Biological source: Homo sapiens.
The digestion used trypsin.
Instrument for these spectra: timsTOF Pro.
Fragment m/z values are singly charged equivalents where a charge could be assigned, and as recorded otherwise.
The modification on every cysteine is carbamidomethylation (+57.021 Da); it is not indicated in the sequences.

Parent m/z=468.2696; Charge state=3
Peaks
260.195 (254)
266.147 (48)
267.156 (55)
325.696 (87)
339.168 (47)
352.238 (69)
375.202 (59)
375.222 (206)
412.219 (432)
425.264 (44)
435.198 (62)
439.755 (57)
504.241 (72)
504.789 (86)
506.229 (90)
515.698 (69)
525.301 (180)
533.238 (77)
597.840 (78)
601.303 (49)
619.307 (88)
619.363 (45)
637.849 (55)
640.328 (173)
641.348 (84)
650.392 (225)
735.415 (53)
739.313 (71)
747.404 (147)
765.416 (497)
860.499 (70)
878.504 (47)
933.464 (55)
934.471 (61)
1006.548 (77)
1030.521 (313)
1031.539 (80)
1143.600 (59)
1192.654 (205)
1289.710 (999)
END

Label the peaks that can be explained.
260.195: y2 +LK, 375.222: y3 +D, 650.392: y5 +FK, 325.696: y5++, 765.416: y6 +N(+0.98), 878.504: y7 +I, 439.755: y7++, 1006.548: y8 +Q, 1192.654: y10 +SV, 1289.710: y11 +P, 525.301: b5, 1143.600: b10, 747.404: y6-H2O, 860.499: y7-H2O, 735.415: b7-H2O, 412.219: internal PSVQ, 504.241: internal QIN(+0.98)F, 640.328: internal PSVQIN(+0.98)

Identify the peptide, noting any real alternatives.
{"IPSVQIN(+0.98)FKDLK": "99%"}

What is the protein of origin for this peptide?
Apolipoprotein B-100 (APOB, P04114), residues 2626 to 2637.

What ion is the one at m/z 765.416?
Assignment for m/z 765.416: y6, i.e. the last 6 residues (NFKDLK), charge 1+.

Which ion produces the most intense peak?
You are looking at y11 at m/z 1289.710, which corresponds to the last 11 residues (PSVQINFKDLK), charge 1+.